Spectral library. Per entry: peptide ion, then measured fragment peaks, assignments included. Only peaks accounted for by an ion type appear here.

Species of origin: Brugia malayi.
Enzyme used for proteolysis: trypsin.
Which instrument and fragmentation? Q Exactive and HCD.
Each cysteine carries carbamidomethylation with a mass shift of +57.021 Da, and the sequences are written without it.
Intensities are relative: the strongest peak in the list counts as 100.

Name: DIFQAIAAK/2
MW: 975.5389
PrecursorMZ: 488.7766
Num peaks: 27
101.071 3 imm(Q)
120.081 100 imm(F)
129.102 9 y1-H2O
130.086 7 y1-NH3
147.113 12 y1
157.133 5 int. AI-CO
172.108 2 int. QA-CO
185.128 7 int. AI
200.103 4 int. QA
200.139 2 y2-H2O
201.123 83 a2
218.150 7 y2
229.118 10 b2
233.164 19 int. IF-CO
256.165 5 int. AIA
261.159 4 int. IF
276.134 21 int. FQ
289.186 14 y3
313.186 3 int. QAI
347.171 13 int. FQA
366.209 3 y7-NH3 2+
374.720 3 y7 2+
402.270 7 y4
473.308 14 y5
584.339 6 y6-NH3
601.365 9 y6
748.434 29 y7
Assignment confidence: 99%

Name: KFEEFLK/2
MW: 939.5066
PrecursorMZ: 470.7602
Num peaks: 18
101.107 4 a1
102.055 9 imm(E)
120.080 86 imm(F)
129.102 100 y1-H2O
130.086 62 y1-NH3
147.112 66 y1
258.158 4 b2-H2O
259.142 5 b2-NH3
260.195 23 y2
388.147 7 int. FEE-H2O
406.158 22 int. FEE
407.263 8 y3
462.245 30 precursor-NH3 2+
536.306 6 y4
553.227 5 int. FEEF
665.347 11 y5
794.403 5 b6
812.414 32 y6
Assignment confidence: 99%